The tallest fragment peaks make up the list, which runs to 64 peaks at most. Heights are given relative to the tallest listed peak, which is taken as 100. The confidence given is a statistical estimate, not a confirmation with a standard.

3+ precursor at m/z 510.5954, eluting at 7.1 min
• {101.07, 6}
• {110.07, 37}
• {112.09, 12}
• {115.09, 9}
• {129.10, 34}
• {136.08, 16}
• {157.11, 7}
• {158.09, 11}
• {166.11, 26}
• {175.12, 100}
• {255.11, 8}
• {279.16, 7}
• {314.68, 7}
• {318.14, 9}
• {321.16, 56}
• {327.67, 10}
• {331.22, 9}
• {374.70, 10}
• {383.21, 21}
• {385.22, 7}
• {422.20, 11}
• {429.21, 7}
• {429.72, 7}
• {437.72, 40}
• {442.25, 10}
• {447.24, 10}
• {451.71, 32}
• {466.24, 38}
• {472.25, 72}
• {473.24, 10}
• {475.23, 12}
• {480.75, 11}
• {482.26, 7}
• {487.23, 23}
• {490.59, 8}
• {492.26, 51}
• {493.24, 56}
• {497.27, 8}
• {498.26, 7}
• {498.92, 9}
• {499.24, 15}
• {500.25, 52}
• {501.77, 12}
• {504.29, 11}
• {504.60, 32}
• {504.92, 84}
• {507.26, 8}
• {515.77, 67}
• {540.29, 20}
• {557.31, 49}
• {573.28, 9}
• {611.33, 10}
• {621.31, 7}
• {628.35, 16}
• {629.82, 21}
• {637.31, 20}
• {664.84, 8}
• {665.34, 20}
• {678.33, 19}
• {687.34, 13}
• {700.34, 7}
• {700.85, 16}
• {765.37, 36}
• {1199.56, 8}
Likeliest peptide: DRLDHQHAPERR (99%)
PTMs: none | Formula: C62H100N26O20 | Intensity explained: 63% | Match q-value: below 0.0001 | From protein: Phosphomethylpyrimidine synthase (thiC, B2UN46) | Position in protein: 182-193 | Taxon: Akkermansia muciniphila
What each peak is: 101.07 imm Q, 110.07 imm H, 112.09 imm R-NH3, 157.11 y1-H2O, 158.09 y1-NH3, 166.11 y2^2+, 175.12 y1, 255.11 b2-NH3, 279.16 y4^2+, 314.68 y5^2+, 331.22 y2, 374.70 y6-NH3^2+, 383.21 y6^2+, 385.22 b3, 442.25 y3-H2O, 447.24 y7^2+, 451.71 b7^2+, 472.25 a4, 487.23 b8^2+, 500.25 b4, 504.60 precursor-H2O^3+, 504.92 precursor-NH3^3+, 507.26 y8-NH3^2+, 515.77 y8^2+, 540.29 y4-NH3, 557.31 y4, 573.28 y9^2+, 611.33 y5-NH3, 621.31 y10-NH3^2+, 628.35 y5, 629.82 y10^2+, 637.31 b5, 678.33 b11^2+, 765.37 b6, 1199.56 b10

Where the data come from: organism=Akkermansia muciniphila ATCC BAA-835. The proteins underwent trypsin digestion. Run on Orbitrap Exploris 480, fragmented with HCD.